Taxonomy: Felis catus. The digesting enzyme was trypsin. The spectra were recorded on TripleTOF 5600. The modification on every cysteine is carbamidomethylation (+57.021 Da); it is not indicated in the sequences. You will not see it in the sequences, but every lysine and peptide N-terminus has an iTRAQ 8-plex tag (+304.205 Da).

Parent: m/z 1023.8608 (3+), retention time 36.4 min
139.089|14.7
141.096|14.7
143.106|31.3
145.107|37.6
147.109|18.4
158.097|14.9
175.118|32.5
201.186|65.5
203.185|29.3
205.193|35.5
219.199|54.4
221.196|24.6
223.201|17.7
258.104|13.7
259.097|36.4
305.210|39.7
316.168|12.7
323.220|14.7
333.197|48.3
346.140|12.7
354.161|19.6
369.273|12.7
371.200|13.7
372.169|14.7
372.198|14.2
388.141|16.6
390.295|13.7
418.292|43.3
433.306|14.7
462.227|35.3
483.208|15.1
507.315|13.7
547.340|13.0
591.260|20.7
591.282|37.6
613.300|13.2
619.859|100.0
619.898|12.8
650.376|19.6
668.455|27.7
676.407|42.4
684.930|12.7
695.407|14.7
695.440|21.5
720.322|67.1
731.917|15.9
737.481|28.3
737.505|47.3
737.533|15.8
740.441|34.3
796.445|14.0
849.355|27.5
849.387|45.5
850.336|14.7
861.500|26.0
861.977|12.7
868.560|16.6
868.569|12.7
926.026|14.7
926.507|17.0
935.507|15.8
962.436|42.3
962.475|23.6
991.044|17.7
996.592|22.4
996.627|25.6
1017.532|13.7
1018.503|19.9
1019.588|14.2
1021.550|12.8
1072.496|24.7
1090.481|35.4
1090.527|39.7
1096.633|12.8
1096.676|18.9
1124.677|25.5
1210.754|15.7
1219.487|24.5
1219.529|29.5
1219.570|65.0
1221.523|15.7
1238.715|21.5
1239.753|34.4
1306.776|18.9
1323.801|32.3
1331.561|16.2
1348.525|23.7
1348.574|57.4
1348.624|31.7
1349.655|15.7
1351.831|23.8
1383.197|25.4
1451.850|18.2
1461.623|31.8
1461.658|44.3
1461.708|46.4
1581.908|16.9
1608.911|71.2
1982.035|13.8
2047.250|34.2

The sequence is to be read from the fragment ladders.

Precursor: m/z 1023.8608; charge: 3+; neutral mass: 3068.561 Da.

y fragments, read from the C-terminus, starting with one water and one proton (19.018):
y1 175.118: +156.100 = R
y 462.227: +287.109 = possibly T + W
y 591.282: +129.055 = E
y 720.322: +129.040 = E
y 849.355: +129.033 = E
y 962.436: +113.081 = L/I
y 1090.481: +128.045 = Q
y 1219.529: +129.048 = E
y 1348.574: +129.045 = E
y 1461.658: +113.084 = L/I
Delta mass, final y ion to intact peptide (MH+): 1607.91 = residues not identified by this step

With a proton (1.007) as the starting point, the b ladder from the N-terminus reads:
b1 737.505: +736.498 = K(+304.21) with the terminal +304.21
b2 868.560: +131.055 = M
b3 996.627: +128.067 = Q
b4 1124.677: +128.050 = Q
b5 1238.715: +114.038 = N
b 1608.911: +370.196 = residues not identified by this step

Partial sequence: KMQQN[gap 370.196]LEEQLEEE[gap 287.109]R. L stands for leucine or isoleucine, which have the same mass.

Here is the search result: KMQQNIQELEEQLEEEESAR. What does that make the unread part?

370.196 = IQE (calculated 370.185)
287.109 = ESA (calculated 287.112)
The peptide's calculated mass is 3068.555 Da.

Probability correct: 0.99
Ion assignments: b5++ (619.859) | b8 (1608.911) | y6 (720.322) | y11 (1348.574) | b1 (737.505) | y12 (1461.658) | b6++ (676.407) | y8 (962.436) | intact tag (305.210) | y5 (591.282) | y9 (1090.481) | y4 (462.227) | b7++ (740.441) | y1 (175.118) | y10 (1219.529) | y7 (849.355) | b9++ (861.500) | b3 (996.627) | b4 (1124.677) | y9-H2O (1072.496) | b5 (1238.715) | a4 (1096.676) | b2 (868.560) | y11-NH3 (1331.561) | b7-NH3++ (731.917) | b10++ (926.026) | b8-NH3++ (796.445)